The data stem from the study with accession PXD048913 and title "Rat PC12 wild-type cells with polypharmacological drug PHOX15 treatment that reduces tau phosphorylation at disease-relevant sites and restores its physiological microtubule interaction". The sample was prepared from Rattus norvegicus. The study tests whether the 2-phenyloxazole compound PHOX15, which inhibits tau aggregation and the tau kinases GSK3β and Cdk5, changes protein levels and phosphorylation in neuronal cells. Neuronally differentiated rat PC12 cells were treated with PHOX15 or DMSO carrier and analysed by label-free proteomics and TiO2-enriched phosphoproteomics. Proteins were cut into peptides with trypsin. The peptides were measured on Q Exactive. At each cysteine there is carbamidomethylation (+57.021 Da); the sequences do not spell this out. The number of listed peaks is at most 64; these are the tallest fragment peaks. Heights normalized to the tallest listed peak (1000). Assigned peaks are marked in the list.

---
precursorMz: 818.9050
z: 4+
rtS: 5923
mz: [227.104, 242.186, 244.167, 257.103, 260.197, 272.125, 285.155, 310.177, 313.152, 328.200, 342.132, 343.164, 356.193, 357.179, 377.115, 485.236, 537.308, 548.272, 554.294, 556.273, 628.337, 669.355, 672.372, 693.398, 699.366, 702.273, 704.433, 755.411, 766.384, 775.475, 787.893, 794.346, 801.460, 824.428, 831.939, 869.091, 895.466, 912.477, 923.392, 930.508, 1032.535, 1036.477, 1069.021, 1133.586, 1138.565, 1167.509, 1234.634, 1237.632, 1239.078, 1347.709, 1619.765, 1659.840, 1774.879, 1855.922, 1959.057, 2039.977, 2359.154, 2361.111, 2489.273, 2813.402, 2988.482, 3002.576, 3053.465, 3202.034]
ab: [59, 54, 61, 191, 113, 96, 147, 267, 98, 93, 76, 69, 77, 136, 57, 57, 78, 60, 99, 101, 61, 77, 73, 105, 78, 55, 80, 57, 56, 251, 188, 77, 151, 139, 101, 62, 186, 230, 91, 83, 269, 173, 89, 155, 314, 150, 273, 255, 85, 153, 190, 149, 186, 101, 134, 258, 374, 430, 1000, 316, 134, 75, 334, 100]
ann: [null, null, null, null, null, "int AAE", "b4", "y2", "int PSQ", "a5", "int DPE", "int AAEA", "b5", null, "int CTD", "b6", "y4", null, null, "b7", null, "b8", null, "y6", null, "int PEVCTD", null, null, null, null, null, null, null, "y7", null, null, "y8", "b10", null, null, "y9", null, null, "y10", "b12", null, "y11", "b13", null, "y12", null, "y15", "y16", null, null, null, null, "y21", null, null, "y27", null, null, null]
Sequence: GGVAAEALKDPEVCTDPSQLTTHAMGVNIYK
Conf.: 99%
Could also be: none found
Modified residues: only the fixed ones
Error: +1.7 ppm
Backbone bonds with an ion: 19 of 30
Source protein: Large ribosomal subunit protein mL54 (Mrpl54, A6K8A2)
Protein positions: 46-76
Organism: Rattus norvegicus
Precursor neutral mass: 3271.591 Da